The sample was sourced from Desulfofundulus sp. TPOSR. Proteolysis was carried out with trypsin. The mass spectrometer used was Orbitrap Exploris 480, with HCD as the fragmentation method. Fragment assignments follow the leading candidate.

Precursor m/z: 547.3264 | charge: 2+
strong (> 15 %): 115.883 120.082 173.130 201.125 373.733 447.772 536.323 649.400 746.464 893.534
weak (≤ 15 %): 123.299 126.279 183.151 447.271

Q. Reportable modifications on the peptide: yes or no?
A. No reportable modification.

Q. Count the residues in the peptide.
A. The peptide is 9 residues long.

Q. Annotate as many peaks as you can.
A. 746.464 is y6 | 373.733 is y6++ | 120.082 is Imm-F | 173.130 is a2 | 201.125 is b2 | 536.323 is y4 | 893.534 is y7 | 447.271 is y7++

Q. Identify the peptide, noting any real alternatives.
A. SIFPITRLF
Confidence: secure

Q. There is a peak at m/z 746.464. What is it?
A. The peak at m/z 746.464 is assigned to y6, which represents the last 6 residues (PITRLF), charge 1+.

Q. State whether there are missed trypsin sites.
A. missed=1; after R7.

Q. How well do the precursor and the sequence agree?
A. The expected m/z is 547.3239, making the error +4.6 ppm.

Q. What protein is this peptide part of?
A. Polyamine aminopropyltransferase (speE, A0A1M6L4E5, Desulfofundulus thermosubterraneus), residues 208 to 216.